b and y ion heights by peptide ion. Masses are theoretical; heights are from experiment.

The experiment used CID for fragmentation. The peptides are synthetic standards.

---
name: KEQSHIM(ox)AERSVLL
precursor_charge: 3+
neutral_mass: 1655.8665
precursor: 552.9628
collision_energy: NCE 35
msms:
  237.121: 1  # b4++
  245.186: 12  # y2
  258.145: 1  # b2
  294.197: 1  # y5++
  305.651: 6  # b5++
  344.254: 1  # y3
  362.193: 8  # b6++
  386.203: 2  # b3
  394.237: 1  # y7++
  431.286: 2  # y4
  435.711: 12  # b7++
  467.755: 2  # y8++
  473.235: 8  # b4
  524.297: 22  # y9++
  535.750: 6  # b9++
  587.388: 6  # y5
  610.294: 41  # b5
  613.801: 3  # b10++
  636.342: 5  # y11++
  657.317: 6  # b11++
  700.372: 22  # y12++
  706.851: 66  # b12++
  716.430: 8  # y6
  723.378: 10  # b6
  763.393: 100  # b13++
  764.893: 70  # y13++
  787.467: 26  # y7
  870.414: 12  # b7
  934.503: 21  # y8
  941.451: 1  # b8
  1047.587: 3  # y9
  1070.494: 1  # b9
  1184.646: 1  # y10
  1271.678: 1  # y11
  1399.736: 1  # y12

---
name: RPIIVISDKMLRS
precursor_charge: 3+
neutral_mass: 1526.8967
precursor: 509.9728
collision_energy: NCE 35
msms:
  184.126: 1  # b3++
  188.121: 1  # y3++
  254.161: 3  # b2
  262.151: 15  # y2
  290.202: 17  # b5++
  317.689: 30  # y5++
  346.745: 8  # b6++
  367.245: 8  # b3
  375.202: 33  # y6++
  375.235: 33  # y3
  390.261: 7  # b7++
  418.718: 49  # y7++
  447.774: 12  # b8++
  475.260: 100  # y8++
  480.329: 54  # b4
  506.276: 5  # y4
  577.342: 10  # b10++
  579.398: 92  # b5
  581.337: 11  # y10++
  634.370: 31  # y5
  686.405: 29  # y12++
  692.482: 41  # b6
  749.397: 26  # y6
  779.514: 18  # b7
  836.429: 44  # y7
  894.541: 35  # b8
  949.514: 9  # y8
  1022.636: 1  # b9
  1048.582: 3  # y9
  1161.666: 1  # y10
  1274.750: 1  # y11

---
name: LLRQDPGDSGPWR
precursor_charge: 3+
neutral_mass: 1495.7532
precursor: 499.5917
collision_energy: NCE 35
msms:
  175.119: 26  # y1
  181.103: 2  # y2++
  192.142: 2  # b3++
  227.175: 14  # b2
  229.629: 15  # y3++
  256.171: 6  # b4++
  258.140: 10  # y4++
  301.656: 9  # y5++
  313.685: 14  # b5++
  359.169: 5  # y6++
  361.198: 6  # y2
  362.211: 12  # b6++
  383.277: 8  # b3
  390.722: 21  # b7++
  436.206: 49  # y8++
  448.235: 91  # b8++
  458.251: 49  # y3
  491.751: 72  # b9++
  493.720: 100  # y9++
  511.335: 14  # b4
  515.273: 36  # y4
  520.262: 16  # b10++
  557.749: 7  # y10++
  602.305: 51  # y5
  626.362: 47  # b5
  661.828: 6  # b12++
  692.342: 11  # y12++
  717.331: 11  # y6
  723.415: 4  # b6
  774.353: 7  # y7
  780.436: 6  # b7
  871.406: 12  # y8
  895.463: 5  # b8
  982.495: 1  # b9
  986.433: 1  # y9
  1039.517: 1  # b10

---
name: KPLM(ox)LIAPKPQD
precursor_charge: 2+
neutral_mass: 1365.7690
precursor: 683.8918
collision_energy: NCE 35
msms:
  226.155: 27  # b2
  262.103: 4  # y2
  328.174: 1  # y6++
  339.239: 5  # b3
  359.156: 100  # y3
  392.243: 1  # b7++
  441.258: 2  # y8++
  486.274: 4  # b4
  487.251: 11  # y4
  553.344: 11  # b10++
  571.318: 5  # y10++
  584.304: 60  # y5
  599.359: 23  # b5
  617.373: 38  # b11++
  619.844: 16  # y11++
  655.341: 66  # y6
  712.443: 32  # b6
  768.425: 22  # y7
  783.480: 66  # b7
  880.532: 5  # b8
  881.509: 16  # y8
  1008.627: 97  # b9
  1028.544: 18  # y9
  1105.680: 3  # b10
  1141.629: 14  # y10
  1233.739: 1  # b11
  1238.681: 7  # y11

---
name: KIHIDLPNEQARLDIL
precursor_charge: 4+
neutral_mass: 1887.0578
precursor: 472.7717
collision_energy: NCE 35
msms:
  132.102: 1  # y1
  190.126: 1  # b3++
  203.124: 1  # b5+++
  240.818: 1  # b6+++
  242.186: 1  # b2
  245.186: 3  # y2
  273.169: 1  # b7+++
  304.182: 1  # b5++
  311.184: 1  # b8+++
  315.203: 1  # y5++
  350.721: 1  # y6++
  354.198: 4  # b9+++
  360.213: 2  # y3
  360.724: 2  # b6++
  379.245: 1  # b3
  396.884: 6  # b10+++
  409.250: 1  # b7++
  414.751: 4  # y7++
  420.563: 3  # b11+++
  466.272: 2  # b8++
  472.597: 1  # b12+++
  473.297: 1  # y4
  479.272: 1  # y8++
  492.329: 1  # b4
  510.291: 5  # b13+++
  530.793: 3  # b9++
  536.293: 1  # y9++
  548.634: 100  # b14+++
  586.328: 8  # b15+++
  594.822: 3  # b10++
  607.356: 1  # b5
  629.398: 2  # y5
  630.341: 2  # b11++
  641.362: 1  # y11++
  700.435: 4  # y6
  708.391: 1  # b12++
  720.440: 1  # b6
  755.417: 1  # y13++
  764.933: 1  # b13++
  817.493: 1  # b7
  822.447: 65  # b14++
  823.947: 14  # y14++
  828.494: 1  # y7
  880.489: 1  # y15++
  931.536: 1  # b8
  957.536: 1  # y8
  1060.579: 1  # b9

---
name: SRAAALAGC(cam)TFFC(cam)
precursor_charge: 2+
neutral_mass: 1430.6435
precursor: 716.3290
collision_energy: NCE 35
msms:
  244.140: 3  # b2
  315.178: 3  # b3
  321.190: 1  # b7++
  326.117: 63  # y2
  386.215: 10  # b4
  429.716: 4  # b9++
  457.252: 22  # b5
  473.185: 17  # y3
  480.240: 2  # b10++
  553.774: 4  # b11++
  570.336: 87  # b6
  574.233: 19  # y4
  627.308: 28  # b12++
  641.373: 89  # b7
  698.394: 35  # b8
  734.264: 6  # y5
  791.285: 50  # y6
  858.425: 32  # b9
  862.322: 56  # y7
  959.473: 30  # b10
  975.406: 24  # y8
  1046.443: 10  # y9
  1106.541: 100  # b11
  1117.480: 3  # y10
  1188.518: 6  # y11
  1253.609: 64  # b12

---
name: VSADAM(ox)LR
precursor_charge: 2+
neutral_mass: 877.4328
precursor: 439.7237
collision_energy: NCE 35
msms:
  175.119: 4  # y1
  187.108: 32  # b2
  253.641: 1  # y4++
  258.145: 2  # b3
  288.203: 5  # y2
  311.155: 1  # y5++
  346.673: 18  # y6++
  373.172: 11  # b4
  390.189: 14  # y7++
  435.238: 2  # y3
  444.209: 1  # b5
  506.276: 21  # y4
  591.244: 3  # b6
  621.302: 34  # y5
  692.340: 100  # y6
  704.328: 3  # b7
  779.372: 31  # y7

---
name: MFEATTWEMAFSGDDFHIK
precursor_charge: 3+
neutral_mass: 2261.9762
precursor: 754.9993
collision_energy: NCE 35
msms:
  260.197: 1  # y2
  279.116: 7  # b2
  330.179: 1  # y5++
  397.256: 2  # y3
  408.159: 4  # b3
  416.203: 1  # y7++
  479.196: 4  # b4
  533.254: 2  # y9++
  544.324: 2  # y4
  568.772: 2  # y10++
  580.244: 2  # b5
  634.292: 3  # y11++
  659.351: 4  # y5
  681.291: 3  # b6
  698.814: 7  # y12++
  774.378: 2  # y6
  791.853: 9  # y13++
  831.400: 4  # y7
  842.377: 9  # y14++
  867.371: 1  # b7
  892.901: 19  # y15++
  918.432: 6  # y8
  928.420: 36  # y16++
  992.941: 100  # y17++
  996.413: 2  # b8
  1002.401: 1  # b17++
  1058.943: 3  # b18++
  1065.500: 4  # y9
  1066.475: 36  # y18++
  1127.454: 1  # b9
  1136.537: 1  # y10
  1198.491: 1  # b10
  1267.578: 2  # y11
  1345.559: 1  # b11
  1396.620: 1  # y12
  1582.699: 1  # y13

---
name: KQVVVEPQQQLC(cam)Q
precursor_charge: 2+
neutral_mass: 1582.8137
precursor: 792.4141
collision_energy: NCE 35
msms:
  257.161: 2  # b2
  307.107: 7  # y2
  342.208: 1  # b6++
  356.229: 8  # b3
  420.191: 5  # y3
  455.298: 17  # b4
  548.250: 7  # y4
  554.366: 54  # b5
  582.822: 1  # b10++
  639.364: 6  # b11++
  676.308: 6  # y5
  683.409: 98  # b6
  719.380: 37  # b12++
  780.461: 6  # b7
  804.367: 2  # y6
  901.420: 100  # y7
  908.520: 7  # b8
  1030.462: 53  # y8
  1036.579: 10  # b9
  1129.531: 16  # y9
  1164.637: 12  # b10
  1228.599: 10  # y10
  1277.721: 26  # b11
  1327.667: 3  # y11
  1437.752: 5  # b12
  1455.726: 1  # y12

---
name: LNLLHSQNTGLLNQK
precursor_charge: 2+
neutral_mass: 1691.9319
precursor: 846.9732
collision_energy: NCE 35
msms:
  275.171: 2  # y2
  341.218: 27  # b3
  387.229: 2  # y7++
  389.214: 27  # y3
  403.730: 1  # b7++
  444.251: 6  # y8++
  454.302: 9  # b4
  502.298: 17  # y4
  508.280: 2  # y9++
  511.275: 3  # b9++
  591.361: 28  # b5
  596.328: 4  # b11++
  615.382: 5  # y5
  620.326: 34  # y11++
  672.404: 20  # y6
  678.393: 29  # b6
  709.891: 8  # b13++
  733.410: 81  # y13++
  773.452: 55  # y7
  773.920: 55  # b14++
  790.431: 15  # y14++
  806.452: 31  # b7
  887.495: 21  # y8
  920.495: 17  # b8
  1015.553: 17  # y9
  1021.543: 7  # b9
  1078.564: 11  # b10
  1102.585: 100  # y10
  1191.648: 26  # b11
  1239.644: 87  # y11
  1304.732: 35  # b12
  1352.728: 6  # y12
  1418.775: 24  # b13
  1465.812: 4  # y13
  1546.834: 23  # b14
  1579.855: 1  # y14

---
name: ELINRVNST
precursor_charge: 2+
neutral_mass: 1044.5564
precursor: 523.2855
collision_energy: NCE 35
msms:
  207.098: 41  # y2
  243.134: 35  # b2
  321.140: 31  # y3
  345.680: 1  # y6++
  356.218: 13  # b3
  363.219: 2  # b6++
  402.222: 44  # y7++
  420.209: 28  # y4
  420.240: 28  # b7++
  458.764: 5  # y8++
  463.756: 100  # b8++
  470.261: 7  # b4
  576.310: 25  # y5
  626.362: 20  # b5
  690.353: 96  # y6
  725.430: 57  # b6
  803.437: 63  # y7
  839.473: 48  # b7
  916.521: 1  # y8
  926.505: 9  # b8

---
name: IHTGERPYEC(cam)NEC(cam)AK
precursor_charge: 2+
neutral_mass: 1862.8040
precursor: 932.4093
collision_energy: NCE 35
msms:
  352.198: 6  # b3
  378.181: 18  # y3
  409.219: 1  # b4
  507.223: 4  # y4
  537.205: 1  # y8++
  538.262: 9  # b5
  621.266: 9  # y5
  622.280: 3  # b10++
  663.782: 2  # y10++
  679.301: 6  # b11++
  694.363: 37  # b6
  743.823: 23  # b12++
  756.814: 14  # y12++
  781.297: 33  # y6
  791.416: 6  # b7
  807.338: 81  # y13++
  823.838: 48  # b13++
  859.357: 100  # b14++
  875.867: 40  # y14++
  910.339: 29  # y7
  954.479: 13  # b8
  1073.403: 2  # y8
  1083.522: 46  # b9
  1170.455: 37  # y9
  1243.552: 8  # b10
  1326.557: 19  # y10
  1357.595: 13  # b11
  1455.599: 2  # y11
  1486.638: 48  # b12
  1512.621: 14  # y12
  1613.668: 24  # y13
  1646.669: 5  # b13
  1717.706: 6  # b14
  1750.727: 1  # y14